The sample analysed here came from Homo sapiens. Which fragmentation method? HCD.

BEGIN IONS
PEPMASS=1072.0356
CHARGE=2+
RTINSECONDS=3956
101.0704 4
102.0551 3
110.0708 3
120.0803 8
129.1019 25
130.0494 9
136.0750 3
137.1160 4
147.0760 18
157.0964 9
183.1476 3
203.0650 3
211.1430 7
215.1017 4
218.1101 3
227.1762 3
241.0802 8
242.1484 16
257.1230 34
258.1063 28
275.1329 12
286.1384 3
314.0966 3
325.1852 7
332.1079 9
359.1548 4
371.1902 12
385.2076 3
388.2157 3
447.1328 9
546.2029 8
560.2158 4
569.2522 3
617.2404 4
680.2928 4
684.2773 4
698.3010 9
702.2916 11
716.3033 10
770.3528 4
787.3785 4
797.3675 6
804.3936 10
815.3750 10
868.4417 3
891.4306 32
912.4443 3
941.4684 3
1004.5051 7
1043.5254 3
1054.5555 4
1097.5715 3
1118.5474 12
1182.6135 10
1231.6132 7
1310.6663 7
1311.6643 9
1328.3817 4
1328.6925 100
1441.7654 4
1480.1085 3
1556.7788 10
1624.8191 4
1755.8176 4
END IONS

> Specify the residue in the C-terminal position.
Q, that is, glutamine.

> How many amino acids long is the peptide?
Residues: 19.

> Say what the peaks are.
1328.69 y11, 257.12 y2-H2O, 891.43 y7, 258.11 y2-NH3, 129.10 a2, 147.08 y1, 242.15 int(LQ), 1118.55 y9, 275.13 y2, 371.19 b4, 702.29 b7, 815.38 b8, 804.39 y6, 1556.78 y13, 130.05 y1-NH3, 1311.66 y11-NH3, 447.13 int(DSED), 332.11 int(DSE), 157.10 b2, 1004.51 y8, 1310.67 y11-H2O, 211.14 int(LP), 325.19 int(PLN), 797.37 b8-H2O, 1441.77 y12, 101.07 imm(Q), 1624.82 b15, 215.10 int(VD), 787.38 y6-NH3, 684.28 b7-H2O, 569.25 b6-H2O, 183.15 int(LP-CO), 388.22 y3, 203.07 int(DS), 1043.53 y18²⁺, 102.06 imm(E), 314.10 int(DSE-H2O)

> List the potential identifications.
GVVDSEDLPLNISREMLQQ
Match confidence: very high, 99%
Also possible: nothing close

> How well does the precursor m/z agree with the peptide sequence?
The computed m/z is 1072.0386; the error is therefore -2.8 ppm.